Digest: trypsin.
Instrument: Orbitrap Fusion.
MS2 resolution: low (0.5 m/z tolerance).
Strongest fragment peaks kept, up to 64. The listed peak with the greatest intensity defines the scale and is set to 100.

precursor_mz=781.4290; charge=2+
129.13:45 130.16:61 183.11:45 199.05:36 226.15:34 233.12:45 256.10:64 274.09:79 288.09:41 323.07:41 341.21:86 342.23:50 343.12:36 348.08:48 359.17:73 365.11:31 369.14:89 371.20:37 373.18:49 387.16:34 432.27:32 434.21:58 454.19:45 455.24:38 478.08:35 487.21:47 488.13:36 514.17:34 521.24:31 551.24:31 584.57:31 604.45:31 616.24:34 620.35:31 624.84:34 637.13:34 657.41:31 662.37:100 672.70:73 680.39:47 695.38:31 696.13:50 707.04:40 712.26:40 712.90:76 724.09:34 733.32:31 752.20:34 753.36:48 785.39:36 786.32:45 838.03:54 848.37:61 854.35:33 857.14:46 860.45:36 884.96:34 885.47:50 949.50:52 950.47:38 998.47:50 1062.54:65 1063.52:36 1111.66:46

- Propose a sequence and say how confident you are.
  EGSIILTDNM[+15.9949]VILK, 99%

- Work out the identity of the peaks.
  256.10 → b3-H2O
274.09 → b3
369.14 → b4-H2O
373.18 → y3
387.16 → b4
733.32 → y6
848.37 → y7
949.50 → y8
950.47 → y8 iso1
1062.54 → y9
1063.52 → y9 iso1

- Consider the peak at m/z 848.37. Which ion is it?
  The ion at m/z 848.37 is y7, corresponding to the last 7 residues (DNMVILK), charge 1+.

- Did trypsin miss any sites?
  No.